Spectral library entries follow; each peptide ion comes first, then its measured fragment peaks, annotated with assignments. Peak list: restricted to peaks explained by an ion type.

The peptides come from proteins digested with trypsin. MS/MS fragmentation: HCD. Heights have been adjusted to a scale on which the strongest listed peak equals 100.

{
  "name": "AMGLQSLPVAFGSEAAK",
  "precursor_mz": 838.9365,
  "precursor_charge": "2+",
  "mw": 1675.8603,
  "mz_values": [120.081, 129.103, 130.087, 147.113, 175.091, 200.140, 201.124, 203.085, 260.108, 268.166, 299.173, 310.214, 345.197, 373.192, 562.282, 709.352, 780.385, 976.514, 1089.597, 1176.630, 1304.684],
  "intensity_values": [46, 42, 7, 13, 12, 9, 11, 16, 34, 7, 7, 7, 15, 8, 16, 22, 19, 100, 12, 19, 8],
  "ion": ["imm F", "y1-H2O+", "y1-NH3+", "y1+", "a2+", "y2-H2O+", "y2-NH3+", "b2+", "b3+", "PVA internal", "GLQ internal", "LPV internal", "a4+", "b4+", "y6+", "y7+", "y8+", "y10+", "y11+", "y12+", "y13+"]
}
Confidence: 0.99

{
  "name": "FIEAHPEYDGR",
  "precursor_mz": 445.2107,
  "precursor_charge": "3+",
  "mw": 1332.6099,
  "mz_values": [110.072, 112.087, 120.081, 136.076, 158.093, 175.120, 181.109, 199.109, 209.105, 215.117, 215.140, 227.104, 232.141, 233.167, 235.120, 243.135, 261.160, 320.137, 338.147, 368.668, 428.192, 437.198, 451.230, 472.717, 493.207, 505.195, 510.233, 528.234, 537.238, 593.779, 621.271, 639.275, 719.306, 736.329, 873.394, 944.423],
  "intensity_values": [55, 1, 100, 2, 2, 4, 4, 2, 8, 2, 4, 3, 28, 25, 3, 3, 2, 9, 13, 7, 4, 9, 3, 1, 1, 3, 8, 6, 4, 2, 1, 6, 2, 68, 2, 2],
  "ion": ["imm H", "imm R-NH3", "imm F", "imm Y", "y1-NH3+", "y1+", "AH-CO internal", "PE-CO internal", "AH internal", "y2-NH3+", "IE-CO internal", "PE internal", "y2+", "a2+", "HP internal", "IE internal", "b2+", "EAH-H2O internal", "EAH internal", "y6++", "y7-H2O++", "y7++", "IEAH internal", "y8++", "y4-NH3+", "PEYD internal", "y4+", "y9-H2O++", "y9++", "y10++", "y5-H2O+", "y5+", "y6-NH3+", "y6+", "y7+", "y8+"]
}
Confidence: 0.99

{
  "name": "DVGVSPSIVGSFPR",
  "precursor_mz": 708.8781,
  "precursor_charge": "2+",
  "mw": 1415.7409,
  "mz_values": [120.081, 175.120, 187.108, 215.104, 244.131, 272.126, 272.174, 343.199, 371.192, 563.295, 662.363, 862.484, 959.535, 1046.566, 1202.652],
  "intensity_values": [100, 42, 57, 37, 22, 69, 12, 13, 17, 29, 30, 18, 87, 91, 21],
  "ion": ["imm F", "y1+", "a2+", "b2+", "a3+", "b3+", "y2+", "a4+", "b4+", "y5+", "y6+", "y8+", "y9+", "y10+", "y12+"]
}
Confidence: 0.99